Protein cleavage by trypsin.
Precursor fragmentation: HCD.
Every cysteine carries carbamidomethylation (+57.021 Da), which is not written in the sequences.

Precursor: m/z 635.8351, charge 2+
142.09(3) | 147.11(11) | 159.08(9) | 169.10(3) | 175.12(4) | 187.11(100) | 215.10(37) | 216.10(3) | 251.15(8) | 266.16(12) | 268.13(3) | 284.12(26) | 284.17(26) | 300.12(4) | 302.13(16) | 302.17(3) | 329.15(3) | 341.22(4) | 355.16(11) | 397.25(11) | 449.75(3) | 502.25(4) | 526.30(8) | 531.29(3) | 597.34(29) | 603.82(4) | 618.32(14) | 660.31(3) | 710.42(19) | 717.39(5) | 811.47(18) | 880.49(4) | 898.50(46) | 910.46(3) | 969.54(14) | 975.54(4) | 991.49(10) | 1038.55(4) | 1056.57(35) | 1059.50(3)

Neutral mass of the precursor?
1269.656 Da, obtained as 2 × (m/z − 1.00728).

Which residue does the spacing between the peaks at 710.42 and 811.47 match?
That is a gap of 101.05, so it matches threonine (T) (residue mass 101.05).

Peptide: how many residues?
Its length is 12 residues.

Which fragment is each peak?
y1 +K 147.11 | y2 +H 284.17 | y3 +L 397.25 | y4 +E 526.30 | y5 +A 597.34 | y6 +L 710.42 | y7 +T 811.47 | y8 +S 898.50 | y8++ 449.75 | y9 +A 969.54 | y10 +S 1056.57 | b2 +DV 215.10 | b3 +S 302.13 | y2-H2O 266.16 | y8-H2O 880.49 | y10-H2O 1038.55 | b3-H2O 284.12 | b4-H2O 355.16 | a2 187.11 | internal-SA 159.08 | internal-LH 251.15

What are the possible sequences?
DVSASTLAELHK
Probability: 99%
Runners-up: nothing close

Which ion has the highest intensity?
The peak at m/z 187.11 belongs to a2, i.e. the first 2 residues (DV), charge 1+, minus CO.